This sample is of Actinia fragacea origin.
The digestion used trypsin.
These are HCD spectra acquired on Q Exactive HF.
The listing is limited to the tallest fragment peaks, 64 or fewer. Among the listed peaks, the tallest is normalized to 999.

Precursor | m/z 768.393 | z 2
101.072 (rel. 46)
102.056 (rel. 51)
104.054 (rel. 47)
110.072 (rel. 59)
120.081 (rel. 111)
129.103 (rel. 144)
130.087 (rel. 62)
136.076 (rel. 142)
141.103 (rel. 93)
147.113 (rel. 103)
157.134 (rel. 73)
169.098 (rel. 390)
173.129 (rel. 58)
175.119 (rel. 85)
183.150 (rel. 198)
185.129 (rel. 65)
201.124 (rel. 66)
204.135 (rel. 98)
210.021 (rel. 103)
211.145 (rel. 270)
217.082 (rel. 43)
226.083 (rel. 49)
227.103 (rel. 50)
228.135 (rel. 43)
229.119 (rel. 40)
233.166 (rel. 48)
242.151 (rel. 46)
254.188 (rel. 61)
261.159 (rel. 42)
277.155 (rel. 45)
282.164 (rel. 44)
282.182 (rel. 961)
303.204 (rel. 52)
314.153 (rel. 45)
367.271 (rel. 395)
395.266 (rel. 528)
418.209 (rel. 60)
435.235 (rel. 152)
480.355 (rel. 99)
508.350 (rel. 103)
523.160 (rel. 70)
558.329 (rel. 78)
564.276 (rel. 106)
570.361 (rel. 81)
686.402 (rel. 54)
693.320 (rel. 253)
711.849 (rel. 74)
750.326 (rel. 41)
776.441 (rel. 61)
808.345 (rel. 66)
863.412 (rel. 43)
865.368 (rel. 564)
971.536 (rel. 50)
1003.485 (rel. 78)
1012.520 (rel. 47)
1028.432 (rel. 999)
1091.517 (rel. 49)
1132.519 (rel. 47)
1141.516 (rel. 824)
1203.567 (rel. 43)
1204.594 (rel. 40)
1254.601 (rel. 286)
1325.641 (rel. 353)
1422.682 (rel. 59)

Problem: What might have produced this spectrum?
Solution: LPAIIYGN[Deamidated]EEPYR - 0.99

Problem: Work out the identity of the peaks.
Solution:
E immonium: 102.056
Y immonium: 136.076
PA-28 internal: 141.103
AI-28 internal: 157.134
PA internal: 169.098
y(1): 175.119
a(2): 183.150
AI internal: 185.129
b(2): 211.145
EP internal: 227.103
a(3): 254.188
IY internal: 277.155
b(3): 282.182
a(4): 367.271
b(4): 395.266
y(3)-17: 418.209
y(3): 435.235
a(5): 480.355
b(5): 508.350
PAIIY internal: 558.329
y(4): 564.276
y(5): 693.320
y(12)^2: 711.849
y(6): 808.345
y(7): 865.368
y(8): 1028.432
y(9): 1141.516
y(10): 1254.601
y(11): 1325.641
y(12): 1422.682

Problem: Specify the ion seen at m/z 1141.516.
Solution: At m/z 1141.516 the ion is y(9), which denotes the last 9 residues (IYGNEEPYR), charge 1+.

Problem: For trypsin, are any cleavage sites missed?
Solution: Zero missed sites.